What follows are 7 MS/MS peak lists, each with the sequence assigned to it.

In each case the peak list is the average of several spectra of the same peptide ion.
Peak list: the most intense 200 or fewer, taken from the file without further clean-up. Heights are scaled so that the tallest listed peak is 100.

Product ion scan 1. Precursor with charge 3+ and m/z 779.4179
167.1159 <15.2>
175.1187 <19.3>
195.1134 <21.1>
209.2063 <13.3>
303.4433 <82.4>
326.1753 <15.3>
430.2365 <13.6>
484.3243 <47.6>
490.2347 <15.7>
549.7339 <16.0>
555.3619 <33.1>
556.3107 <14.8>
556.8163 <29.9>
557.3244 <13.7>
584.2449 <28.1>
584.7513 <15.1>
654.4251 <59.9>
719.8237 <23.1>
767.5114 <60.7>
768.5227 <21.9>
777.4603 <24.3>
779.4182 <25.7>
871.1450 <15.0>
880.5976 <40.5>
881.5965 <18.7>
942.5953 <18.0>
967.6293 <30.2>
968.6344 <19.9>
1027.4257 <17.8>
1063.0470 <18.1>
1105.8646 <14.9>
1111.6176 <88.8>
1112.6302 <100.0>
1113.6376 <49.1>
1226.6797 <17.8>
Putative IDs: {"GASGGHC[Carbamidomethyl]DTAIASALSIIVAPLVR": "90%"}
Share of listed intensity explained: 45% | Protein's organism: Escherichia coli
Matched peaks:
- 175.1187: y1
- 484.3243: y4
- 549.7339: b12++
- 555.3619: y5
- 584.2449: b13-H2O++
- 584.7513: b13-H2O++ isotope
- 654.4251: y6
- 719.8237: b16-H2O++
- 767.5114: y7
- 768.5227: y7 isotope
- 779.4182: parent+++
- 880.5976: y8
- 881.5965: y8 isotope
- 967.6293: y9
- 968.6344: y9 isotope
- 1027.4257: b11

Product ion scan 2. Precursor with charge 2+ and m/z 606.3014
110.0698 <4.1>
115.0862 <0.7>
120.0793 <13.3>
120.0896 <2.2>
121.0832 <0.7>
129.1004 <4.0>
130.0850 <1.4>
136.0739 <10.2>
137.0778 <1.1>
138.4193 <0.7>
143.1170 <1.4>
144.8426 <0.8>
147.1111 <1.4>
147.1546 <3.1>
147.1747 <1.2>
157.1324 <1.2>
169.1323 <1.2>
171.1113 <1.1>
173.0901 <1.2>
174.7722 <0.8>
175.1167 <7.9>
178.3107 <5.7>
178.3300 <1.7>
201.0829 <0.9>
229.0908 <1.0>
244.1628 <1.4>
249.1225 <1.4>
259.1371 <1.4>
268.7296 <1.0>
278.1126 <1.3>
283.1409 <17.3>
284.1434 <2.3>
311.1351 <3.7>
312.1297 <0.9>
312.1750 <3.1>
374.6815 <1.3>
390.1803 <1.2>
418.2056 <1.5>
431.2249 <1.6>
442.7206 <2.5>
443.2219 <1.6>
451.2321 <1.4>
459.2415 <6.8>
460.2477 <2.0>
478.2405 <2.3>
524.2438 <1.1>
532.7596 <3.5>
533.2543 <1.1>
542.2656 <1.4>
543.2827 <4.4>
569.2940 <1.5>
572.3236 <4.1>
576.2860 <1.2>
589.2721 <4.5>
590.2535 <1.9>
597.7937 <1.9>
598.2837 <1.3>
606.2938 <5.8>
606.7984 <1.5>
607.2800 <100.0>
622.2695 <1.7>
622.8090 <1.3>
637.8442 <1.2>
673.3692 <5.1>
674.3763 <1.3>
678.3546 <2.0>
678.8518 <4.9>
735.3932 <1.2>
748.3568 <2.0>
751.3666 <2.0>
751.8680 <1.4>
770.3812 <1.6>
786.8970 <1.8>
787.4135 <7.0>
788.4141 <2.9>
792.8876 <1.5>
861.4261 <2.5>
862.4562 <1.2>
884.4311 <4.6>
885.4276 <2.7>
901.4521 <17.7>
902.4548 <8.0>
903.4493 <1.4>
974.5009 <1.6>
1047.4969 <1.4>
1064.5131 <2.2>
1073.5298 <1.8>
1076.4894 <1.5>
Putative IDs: {"FYNNTIFHR": "99%"}
Share of listed intensity explained: 44% | Protein's organism: Escherichia coli
Matched peaks:
- 110.0698: imm. H
- 120.0793: imm. F
- 121.0832: imm. F isotope
- 136.0739: imm. Y
- 137.0778: imm. Y isotope
- 175.1167: y1
- 229.0908: NN internal
- 278.1126: YN internal
- 283.1409: a2
- 284.1434: a2 isotope
- 311.1351: b2
- 312.1750: y2
- 442.7206: y7-NH3++
- 443.2219: NNTI internal
- 451.2321: y7++
- 459.2415: y3
- 460.2477: y3 isotope
- 524.2438: y8-NH3++
- 532.7596: y8++
- 533.2543: y8++ isotope
- 572.3236: y4
- 606.2938: parent++
- 606.7984: parent++ isotope
- 673.3692: y5
- 674.3763: y5 isotope
- 770.3812: y6-NH3
- 787.4135: y6
- 788.4141: y6 isotope
- 884.4311: y7-NH3
- 885.4276: y7-NH3 isotope
- 901.4521: y7
- 902.4548: y7 isotope
- 903.4493: y7 2nd isotope
- 1047.4969: y8-NH3
- 1064.5131: y8

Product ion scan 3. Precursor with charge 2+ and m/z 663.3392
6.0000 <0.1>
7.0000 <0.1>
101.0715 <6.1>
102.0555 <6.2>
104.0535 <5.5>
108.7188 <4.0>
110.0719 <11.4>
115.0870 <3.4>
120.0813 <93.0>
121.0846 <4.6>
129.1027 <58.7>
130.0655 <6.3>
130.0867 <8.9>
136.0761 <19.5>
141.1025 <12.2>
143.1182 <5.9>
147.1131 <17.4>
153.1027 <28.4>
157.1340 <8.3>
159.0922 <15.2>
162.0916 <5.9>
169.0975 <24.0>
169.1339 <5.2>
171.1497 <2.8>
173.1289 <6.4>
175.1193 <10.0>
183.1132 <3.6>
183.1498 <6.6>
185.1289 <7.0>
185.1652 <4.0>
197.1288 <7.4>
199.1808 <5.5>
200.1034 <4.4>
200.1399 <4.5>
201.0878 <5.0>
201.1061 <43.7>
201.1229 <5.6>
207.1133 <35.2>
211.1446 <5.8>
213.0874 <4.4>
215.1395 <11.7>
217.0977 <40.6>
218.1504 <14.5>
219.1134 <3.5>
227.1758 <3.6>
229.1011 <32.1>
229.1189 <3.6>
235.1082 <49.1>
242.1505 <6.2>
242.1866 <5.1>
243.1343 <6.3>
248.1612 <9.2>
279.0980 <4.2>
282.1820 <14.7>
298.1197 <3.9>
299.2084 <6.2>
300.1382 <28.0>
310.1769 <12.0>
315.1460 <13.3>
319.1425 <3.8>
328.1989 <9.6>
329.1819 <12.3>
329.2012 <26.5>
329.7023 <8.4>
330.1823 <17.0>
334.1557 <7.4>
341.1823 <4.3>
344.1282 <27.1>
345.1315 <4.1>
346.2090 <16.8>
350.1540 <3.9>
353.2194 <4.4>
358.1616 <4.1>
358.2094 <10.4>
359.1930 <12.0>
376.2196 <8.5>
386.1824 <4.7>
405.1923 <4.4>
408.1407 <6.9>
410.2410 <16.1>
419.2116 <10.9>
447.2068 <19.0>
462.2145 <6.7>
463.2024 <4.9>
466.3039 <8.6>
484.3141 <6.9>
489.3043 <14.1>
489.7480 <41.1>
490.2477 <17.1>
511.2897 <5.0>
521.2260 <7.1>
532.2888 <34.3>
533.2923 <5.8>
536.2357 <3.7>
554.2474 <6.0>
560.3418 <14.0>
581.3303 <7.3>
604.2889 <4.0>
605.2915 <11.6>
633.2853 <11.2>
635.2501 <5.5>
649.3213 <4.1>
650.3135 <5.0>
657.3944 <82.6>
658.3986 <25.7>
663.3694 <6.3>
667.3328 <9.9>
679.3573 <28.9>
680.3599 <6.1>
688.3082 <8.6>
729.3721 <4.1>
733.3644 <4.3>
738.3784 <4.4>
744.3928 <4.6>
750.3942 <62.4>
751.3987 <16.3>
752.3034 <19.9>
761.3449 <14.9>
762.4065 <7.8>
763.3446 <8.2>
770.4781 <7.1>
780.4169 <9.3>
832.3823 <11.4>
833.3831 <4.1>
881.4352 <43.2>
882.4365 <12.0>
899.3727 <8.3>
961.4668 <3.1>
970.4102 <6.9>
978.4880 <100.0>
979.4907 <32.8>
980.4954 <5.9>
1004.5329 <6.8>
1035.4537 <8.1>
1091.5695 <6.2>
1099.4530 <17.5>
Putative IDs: {"FSLPMAFWQAK": "99%"}
Share of listed intensity explained: 57% | Protein's organism: Escherichia coli
Matched peaks:
- 101.0715: imm. Q
- 104.0535: imm. M
- 120.0813: imm. F
- 121.0846: imm. F isotope
- 129.1027: y1-H2O
- 130.0867: y1-NH3
- 147.1131: y1
- 159.0922: imm. W
- 183.1498: LP-CO internal
- 200.1034: QA internal
- 200.1399: y2-H2O
- 201.1061: PM-CO internal
- 201.1229: y2-NH3
- 207.1133: a2
- 211.1446: LP internal
- 217.0977: b2-H2O
- 218.1504: y2
- 219.1134: AF internal
- 229.1011: PM internal
- 235.1082: b2
- 300.1382: PMA internal
- 315.1460: WQ internal
- 328.1989: y3-H2O
- 329.1819: y3-NH3
- 330.1823: b3-H2O
- 334.1557: FW internal
- 346.2090: y3
- 350.1540: MAF internal
- 386.1824: WQA internal
- 405.1923: AFW internal
- 447.2068: PMAF internal
- 462.2145: FWQ internal
- 489.7480: y8++
- 490.2477: y8++ isotope
- 532.2888: y4
- 533.2923: y4 isotope
- 536.2357: MAFW internal
- 633.2853: PMAFW internal
- 679.3573: y5
- 680.3599: y5 isotope
- 733.3644: y6-NH3
- 750.3942: y6
- 751.3987: y6 isotope
- 761.3449: PMAFWQ internal
- 881.4352: y7
- 882.4365: y7 isotope
- 961.4668: y8-NH3
- 978.4880: y8
- 979.4907: y8 isotope
- 980.4954: y8 2nd isotope
- 1091.5695: y9

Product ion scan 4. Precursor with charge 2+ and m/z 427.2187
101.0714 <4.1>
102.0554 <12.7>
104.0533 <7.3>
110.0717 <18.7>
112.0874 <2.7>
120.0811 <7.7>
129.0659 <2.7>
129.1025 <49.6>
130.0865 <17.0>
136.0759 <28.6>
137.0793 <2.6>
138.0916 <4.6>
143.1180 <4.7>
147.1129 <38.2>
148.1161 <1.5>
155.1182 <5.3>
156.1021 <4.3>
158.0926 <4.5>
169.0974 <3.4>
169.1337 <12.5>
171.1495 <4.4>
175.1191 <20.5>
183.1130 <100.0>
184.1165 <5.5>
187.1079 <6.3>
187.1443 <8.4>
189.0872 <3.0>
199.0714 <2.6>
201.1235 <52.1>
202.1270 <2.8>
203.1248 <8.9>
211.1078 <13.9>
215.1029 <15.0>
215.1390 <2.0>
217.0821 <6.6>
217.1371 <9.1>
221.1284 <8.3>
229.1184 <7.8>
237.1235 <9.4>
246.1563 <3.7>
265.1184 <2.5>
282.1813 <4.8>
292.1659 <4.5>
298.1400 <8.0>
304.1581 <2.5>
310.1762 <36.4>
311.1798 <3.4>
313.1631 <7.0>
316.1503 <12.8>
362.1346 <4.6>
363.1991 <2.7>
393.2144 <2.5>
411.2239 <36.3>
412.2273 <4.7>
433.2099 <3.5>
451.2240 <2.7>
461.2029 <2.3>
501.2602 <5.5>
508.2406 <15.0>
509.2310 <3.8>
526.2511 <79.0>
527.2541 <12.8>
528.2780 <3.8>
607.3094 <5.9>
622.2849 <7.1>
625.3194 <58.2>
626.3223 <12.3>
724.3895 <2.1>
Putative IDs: {"EVVDTYK": "99%"}
Share of listed intensity explained: 66% | Protein's organism: Escherichia coli
Matched peaks:
- 102.0554: a1
- 129.1025: y1-H2O
- 130.0865: y1-NH3
- 136.0759: imm. Y
- 137.0793: imm. Y isotope
- 147.1129: y1
- 148.1161: y1 isotope
- 187.1079: VD-CO internal
- 189.0872: DT-CO internal
- 199.0714: DT-H2O internal
- 201.1235: a2
- 202.1270: a2 isotope
- 211.1078: b2-H2O
- 215.1029: VD internal
- 217.0821: DT internal
- 229.1184: b2
- 237.1235: TY-CO internal
- 265.1184: TY internal
- 292.1659: y2-H2O
- 298.1400: VDT-H2O internal
- 304.1581: y5-H2O++
- 310.1762: y2
- 311.1798: y2 isotope
- 313.1631: y5++
- 316.1503: VDT internal
- 393.2144: y3-H2O
- 411.2239: y3
- 412.2273: y3 isotope
- 508.2406: y4-H2O
- 526.2511: y4
- 527.2541: y4 isotope
- 607.3094: y5-H2O
- 625.3194: y5
- 626.3223: y5 isotope
- 724.3895: y6

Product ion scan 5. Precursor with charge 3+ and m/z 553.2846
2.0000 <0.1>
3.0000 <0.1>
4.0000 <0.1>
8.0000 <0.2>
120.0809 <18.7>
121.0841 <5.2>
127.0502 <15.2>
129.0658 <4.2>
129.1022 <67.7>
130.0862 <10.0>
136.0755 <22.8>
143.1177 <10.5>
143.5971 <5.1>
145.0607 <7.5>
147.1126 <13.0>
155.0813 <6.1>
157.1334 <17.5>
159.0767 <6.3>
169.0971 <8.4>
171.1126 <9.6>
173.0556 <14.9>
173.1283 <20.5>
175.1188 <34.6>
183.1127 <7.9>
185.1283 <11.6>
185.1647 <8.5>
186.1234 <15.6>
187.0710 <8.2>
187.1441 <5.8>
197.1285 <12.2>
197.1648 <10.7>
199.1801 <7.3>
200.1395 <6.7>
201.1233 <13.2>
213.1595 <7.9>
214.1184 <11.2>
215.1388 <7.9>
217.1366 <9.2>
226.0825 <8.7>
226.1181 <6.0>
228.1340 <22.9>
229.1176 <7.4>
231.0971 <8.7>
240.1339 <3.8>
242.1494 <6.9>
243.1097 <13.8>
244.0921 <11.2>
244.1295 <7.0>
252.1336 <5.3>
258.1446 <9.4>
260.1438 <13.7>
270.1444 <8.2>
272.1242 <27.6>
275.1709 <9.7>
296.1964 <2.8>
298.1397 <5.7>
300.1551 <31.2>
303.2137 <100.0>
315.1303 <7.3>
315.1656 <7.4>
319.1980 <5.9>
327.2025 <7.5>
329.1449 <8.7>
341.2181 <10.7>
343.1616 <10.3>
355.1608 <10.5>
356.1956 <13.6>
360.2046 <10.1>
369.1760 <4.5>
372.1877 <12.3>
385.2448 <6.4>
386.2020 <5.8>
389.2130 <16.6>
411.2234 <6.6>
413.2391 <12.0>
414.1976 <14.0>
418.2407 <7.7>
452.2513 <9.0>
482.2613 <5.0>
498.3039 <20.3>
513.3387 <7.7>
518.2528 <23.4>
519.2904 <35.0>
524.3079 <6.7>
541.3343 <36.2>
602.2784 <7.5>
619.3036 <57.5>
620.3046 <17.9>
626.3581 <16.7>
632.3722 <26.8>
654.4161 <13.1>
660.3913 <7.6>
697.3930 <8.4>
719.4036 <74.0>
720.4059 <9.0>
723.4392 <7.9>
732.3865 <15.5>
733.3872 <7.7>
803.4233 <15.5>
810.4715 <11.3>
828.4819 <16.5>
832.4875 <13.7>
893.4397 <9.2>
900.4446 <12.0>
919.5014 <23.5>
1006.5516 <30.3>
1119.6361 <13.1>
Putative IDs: {"GDVAALNVDALTENQK": "99%"}
Share of listed intensity explained: 26% | Protein's organism: Escherichia coli
Matched peaks:
- 129.1022: y1-H2O
- 130.0862: y1-NH3
- 145.0607: a2
- 147.1126: y1
- 173.0556: b2
- 244.1295: a3
- 258.1446: y2-NH3
- 272.1242: b3
- 275.1709: y2
- 315.1656: a4
- 343.1616: b4
- 372.1877: y3-NH3
- 386.2020: a5
- 389.2130: y3
- 414.1976: b5
- 518.2528: y4
- 602.2784: y5-NH3
- 619.3036: y5
- 620.3046: y5 isotope
- 732.3865: y6
- 733.3872: y6 isotope
- 803.4233: y7
- 900.4446: y8-H2O

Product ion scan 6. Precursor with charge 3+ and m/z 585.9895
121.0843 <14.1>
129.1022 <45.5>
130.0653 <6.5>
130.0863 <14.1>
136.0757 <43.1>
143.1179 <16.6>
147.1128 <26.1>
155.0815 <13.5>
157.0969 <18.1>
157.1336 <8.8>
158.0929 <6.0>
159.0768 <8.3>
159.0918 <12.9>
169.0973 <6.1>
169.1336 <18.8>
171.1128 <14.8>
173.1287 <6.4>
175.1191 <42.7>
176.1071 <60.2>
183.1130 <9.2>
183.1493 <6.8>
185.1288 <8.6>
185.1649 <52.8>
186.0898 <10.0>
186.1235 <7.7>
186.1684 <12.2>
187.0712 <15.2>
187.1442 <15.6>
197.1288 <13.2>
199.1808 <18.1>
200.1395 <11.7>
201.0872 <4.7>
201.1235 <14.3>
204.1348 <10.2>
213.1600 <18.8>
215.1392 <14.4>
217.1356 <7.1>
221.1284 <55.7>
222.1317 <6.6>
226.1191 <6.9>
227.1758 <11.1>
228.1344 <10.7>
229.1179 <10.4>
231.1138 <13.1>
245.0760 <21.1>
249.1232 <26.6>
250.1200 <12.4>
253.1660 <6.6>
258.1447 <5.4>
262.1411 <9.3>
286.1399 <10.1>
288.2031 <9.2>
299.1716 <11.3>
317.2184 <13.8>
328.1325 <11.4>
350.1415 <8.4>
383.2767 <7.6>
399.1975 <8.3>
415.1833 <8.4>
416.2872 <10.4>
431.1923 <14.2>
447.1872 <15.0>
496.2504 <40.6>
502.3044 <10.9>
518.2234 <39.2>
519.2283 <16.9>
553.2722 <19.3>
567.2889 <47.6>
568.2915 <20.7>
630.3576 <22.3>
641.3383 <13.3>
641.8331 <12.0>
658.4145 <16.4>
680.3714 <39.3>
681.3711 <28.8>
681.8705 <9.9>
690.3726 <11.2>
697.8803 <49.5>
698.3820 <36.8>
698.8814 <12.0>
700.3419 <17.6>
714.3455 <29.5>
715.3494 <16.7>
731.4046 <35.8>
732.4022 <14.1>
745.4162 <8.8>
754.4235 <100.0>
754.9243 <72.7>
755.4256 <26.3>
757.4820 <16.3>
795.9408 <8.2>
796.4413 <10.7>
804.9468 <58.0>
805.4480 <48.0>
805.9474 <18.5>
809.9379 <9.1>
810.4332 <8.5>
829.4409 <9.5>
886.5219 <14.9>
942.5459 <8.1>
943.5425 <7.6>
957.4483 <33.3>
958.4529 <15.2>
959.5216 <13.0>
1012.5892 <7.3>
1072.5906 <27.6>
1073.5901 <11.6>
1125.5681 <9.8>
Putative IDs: {"FTILRPQSLFGPHDK": "99%"}
Share of listed intensity explained: 38% | Protein's organism: Escherichia coli
Matched peaks:
- 129.1022: y1-H2O
- 130.0863: y1-NH3
- 147.1128: y1
- 221.1284: a2
- 222.1317: a2 isotope
- 231.1138: b2-H2O
- 249.1232: b2
- 262.1411: y2
- 350.1415: PHD internal
- 383.2767: ILR internal
- 399.1975: y3
- 496.2504: y4
- 553.2722: y5
- 641.3383: y11++
- 641.8331: y11++ isotope
- 697.8803: y12++
- 698.3820: y12++ isotope
- 698.8814: y12++ 2nd isotope
- 700.3419: y6
- 745.4162: y13-H2O++
- 754.4235: y13++
- 754.9243: y13++ isotope
- 755.4256: y13++ 2nd isotope
- 795.9408: y14-H2O++
- 796.4413: y14-H2O++ isotope
- 804.9468: y14++
- 805.4480: y14++ isotope
- 805.9474: y14++ 2nd isotope
- 1125.5681: y10

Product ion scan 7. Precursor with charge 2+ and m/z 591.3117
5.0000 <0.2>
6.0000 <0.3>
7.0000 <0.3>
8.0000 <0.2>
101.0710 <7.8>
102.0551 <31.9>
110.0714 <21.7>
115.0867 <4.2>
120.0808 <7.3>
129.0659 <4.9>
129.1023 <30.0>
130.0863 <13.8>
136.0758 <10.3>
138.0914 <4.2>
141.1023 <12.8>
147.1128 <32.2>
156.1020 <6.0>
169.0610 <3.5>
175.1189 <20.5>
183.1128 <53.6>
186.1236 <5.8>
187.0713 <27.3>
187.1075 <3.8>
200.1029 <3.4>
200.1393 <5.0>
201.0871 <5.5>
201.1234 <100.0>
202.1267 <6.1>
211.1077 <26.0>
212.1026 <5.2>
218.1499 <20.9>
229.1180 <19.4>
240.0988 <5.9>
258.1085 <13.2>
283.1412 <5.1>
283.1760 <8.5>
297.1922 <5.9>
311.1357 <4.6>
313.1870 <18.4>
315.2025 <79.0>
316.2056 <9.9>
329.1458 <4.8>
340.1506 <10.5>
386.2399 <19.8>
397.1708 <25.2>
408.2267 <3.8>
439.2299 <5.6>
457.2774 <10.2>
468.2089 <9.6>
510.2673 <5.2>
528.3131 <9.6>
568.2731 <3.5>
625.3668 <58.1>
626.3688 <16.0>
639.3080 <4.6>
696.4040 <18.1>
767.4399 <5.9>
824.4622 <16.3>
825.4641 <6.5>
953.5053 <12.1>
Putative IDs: {"EVEGAAPAAAPAK": "99%"}
Share of listed intensity explained: 78% | Protein's organism: Escherichia coli
Matched peaks:
- 101.0710: GA-CO internal
- 102.0551: a1
- 129.0659: GA internal
- 129.1023: y1-H2O
- 130.0863: y1-NH3
- 147.1128: y1
- 169.0610: EG-H2O internal
- 187.0713: EG internal
- 200.1029: GAA internal
- 200.1393: y2-H2O
- 201.1234: a2
- 202.1267: a2 isotope
- 211.1077: b2-H2O
- 218.1499: y2
- 229.1180: b2
- 240.0988: EGA-H2O internal
- 258.1085: EGA internal
- 297.1922: y3-H2O
- 313.1870: y7++
- 315.2025: y3
- 316.2056: y3 isotope
- 329.1458: EGAA internal
- 340.1506: b3-H2O
- 386.2399: y4
- 397.1708: b4-H2O
- 408.2267: PAAAP internal
- 457.2774: y5
- 468.2089: b5-H2O
- 528.3131: y6
- 625.3668: y7
- 626.3688: y7 isotope
- 696.4040: y8
- 767.4399: y9
- 824.4622: y10
- 825.4641: y10 isotope
- 953.5053: y11

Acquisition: Material from Escherichia coli was analysed. Fragmentation was carried out by HCD.